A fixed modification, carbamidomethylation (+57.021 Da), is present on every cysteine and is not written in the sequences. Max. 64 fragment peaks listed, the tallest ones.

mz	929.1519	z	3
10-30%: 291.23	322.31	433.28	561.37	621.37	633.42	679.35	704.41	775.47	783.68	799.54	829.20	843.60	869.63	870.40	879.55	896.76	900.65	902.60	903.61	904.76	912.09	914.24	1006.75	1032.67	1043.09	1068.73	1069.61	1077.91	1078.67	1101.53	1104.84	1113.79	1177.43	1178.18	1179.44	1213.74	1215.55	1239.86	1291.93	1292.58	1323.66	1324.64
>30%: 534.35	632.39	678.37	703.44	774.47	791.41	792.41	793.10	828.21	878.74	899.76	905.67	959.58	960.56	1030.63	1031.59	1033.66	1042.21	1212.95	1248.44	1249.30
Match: AAKQASEITASGIEAAANAAGQAAAQAASGK (very high)
Chemical formula: C114H193N37O44
Calculated mass: 2784.4002 Da
Share of listed intensity explained: 49%
Backbone bonds with an ion: 14 of 30
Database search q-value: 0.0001
Precursor neutral mass: 2784.434 Da
Stretches of unproven order: A1-I8, T9-A17, G30-K31
Peak identities: 291.23 is y3, 433.28 is y5, 561.37 is y6, 632.39 is y7, 633.42 is y7 M+1, 703.44 is y8, 704.41 is y8 M+1, 774.47 is y9, 775.47 is y9 M+1, 799.54 is b8, 869.63 is b19-H2O++, 878.74 is b19++, 902.60 is y10, 903.61 is y10 M+1, 914.24 is b20++, 959.58 is y11, 960.56 is y11 M+1, 1006.75 is b22++, 1030.63 is y12, 1031.59 is y12 M+1, 1042.21 is b23++, 1068.73 is b24-H2O++, 1077.91 is b24++, 1101.53 is y13, 1177.43 is b26++, 1212.95 is b27++, 1215.55 is y14, 1248.44 is b28++, 1291.93 is b29++

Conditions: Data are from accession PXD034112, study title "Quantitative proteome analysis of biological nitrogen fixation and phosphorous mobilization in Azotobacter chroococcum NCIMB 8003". Conditions of this sample: organism: Azotobacter chroococcum; strain: NCIMB 8003; material: cells. Digestion: trypsin. Fragmentation was carried out by CID, with Orbitrap Fusion as the instrument. Fragments were measured at unit resolution, so match them within 0.5 m/z.